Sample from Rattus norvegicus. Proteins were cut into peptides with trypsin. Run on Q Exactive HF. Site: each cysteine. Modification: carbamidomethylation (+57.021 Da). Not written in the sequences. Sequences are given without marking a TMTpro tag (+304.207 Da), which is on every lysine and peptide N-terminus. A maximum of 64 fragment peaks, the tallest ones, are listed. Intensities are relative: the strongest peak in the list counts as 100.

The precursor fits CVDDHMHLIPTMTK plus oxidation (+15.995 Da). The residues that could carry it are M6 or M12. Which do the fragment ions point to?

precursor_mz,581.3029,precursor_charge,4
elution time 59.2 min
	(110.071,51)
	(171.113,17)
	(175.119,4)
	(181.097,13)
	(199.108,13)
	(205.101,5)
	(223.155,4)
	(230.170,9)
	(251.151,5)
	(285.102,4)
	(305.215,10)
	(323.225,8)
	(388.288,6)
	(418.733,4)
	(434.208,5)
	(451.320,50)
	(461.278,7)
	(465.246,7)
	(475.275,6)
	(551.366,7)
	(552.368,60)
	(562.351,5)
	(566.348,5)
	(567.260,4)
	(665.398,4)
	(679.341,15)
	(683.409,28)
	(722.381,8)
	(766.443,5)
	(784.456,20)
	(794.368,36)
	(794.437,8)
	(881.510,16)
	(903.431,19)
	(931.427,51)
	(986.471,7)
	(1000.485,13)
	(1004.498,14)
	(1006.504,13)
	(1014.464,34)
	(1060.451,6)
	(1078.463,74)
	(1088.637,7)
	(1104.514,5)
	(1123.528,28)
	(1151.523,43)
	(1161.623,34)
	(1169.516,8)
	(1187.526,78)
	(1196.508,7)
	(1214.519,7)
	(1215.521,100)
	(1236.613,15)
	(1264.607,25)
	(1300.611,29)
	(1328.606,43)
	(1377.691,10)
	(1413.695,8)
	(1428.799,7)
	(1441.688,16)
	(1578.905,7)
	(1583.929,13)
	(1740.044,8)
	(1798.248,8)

It is M6, and not M12, that fits b_6 at 1078.463, b_7 at 1215.521 and b_8 at 1328.606. The site is M6: CVDDHM[Oxidation]HLIPTMTK.

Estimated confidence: confident
Assigned peaks:
b_7: 1215.521
a_7: 1187.526
b_6: 1078.463
y_2: 552.368
H immonium: 110.071
b_5: 931.427
y_1: 451.320
b_7-64: 1151.523
b_8: 1328.606
b_4: 794.368
b_6-64: 1014.464
a_8: 1300.611
y_3: 683.409
b_8-64: 1264.607
y_4: 784.456
a_5: 903.431
internal PT-28: 171.113
y_5: 881.510
b_9: 1441.688
b_3: 679.341
internal PT-18: 181.097
internal PT: 199.108
b_9-64: 1377.691
whole tag: 305.215
a_9: 1413.695
b_1: 465.246
b_6-18: 1060.451
internal HL: 251.151
y_4-18: 766.443
internal HL-28: 223.155
internal HM[Oxidation]: 285.102
y_3-18: 665.398